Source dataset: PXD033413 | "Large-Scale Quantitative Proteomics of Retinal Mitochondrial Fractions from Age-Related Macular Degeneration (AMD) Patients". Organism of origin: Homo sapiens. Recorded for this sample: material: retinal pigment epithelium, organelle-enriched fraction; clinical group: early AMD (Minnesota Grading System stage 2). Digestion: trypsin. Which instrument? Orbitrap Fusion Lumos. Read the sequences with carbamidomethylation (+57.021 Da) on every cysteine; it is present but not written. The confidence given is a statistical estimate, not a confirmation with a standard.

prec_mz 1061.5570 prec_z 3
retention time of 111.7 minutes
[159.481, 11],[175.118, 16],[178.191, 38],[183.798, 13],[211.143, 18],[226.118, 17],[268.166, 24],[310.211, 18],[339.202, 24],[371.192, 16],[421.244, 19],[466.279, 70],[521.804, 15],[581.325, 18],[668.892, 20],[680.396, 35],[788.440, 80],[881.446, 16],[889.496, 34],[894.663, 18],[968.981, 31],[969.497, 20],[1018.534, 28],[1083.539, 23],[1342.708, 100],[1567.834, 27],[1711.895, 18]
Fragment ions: {"y1": 175.118, "internal PL": 211.143, "internal PQ": 226.118, "internal PVA": 268.166, "internal PLV": 310.211, "internal PVAA": 339.202, "b3": 371.192, "y4": 466.279, "b5": 581.325, "b6": 680.396, "y7": 788.440, "y8": 889.496, "y18^2": 968.981, "y9": 1018.534, "y12": 1342.708, "y14": 1567.834, "y16": 1711.895}
Best match: LQEPLVPVAAPMPQSGPQPNLETPPQPPPR - good
Modifications: none; Chemical formula: C143H228N38O42S; Calculated monoisotopic mass: 3181.6594 Da; Precursor mass error: -3.2 ppm; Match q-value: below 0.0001; Protein match: Synaptojanin-1 (SYNJ1, O43426); Location: 1260-1289; Observed mass: 3181.649 Da; Order not fixed by the main ion series: L1-E3, P4-L5, P7-M12, P13-Q14, S15-G16, P17-Q18, P19-L21, P24-Q26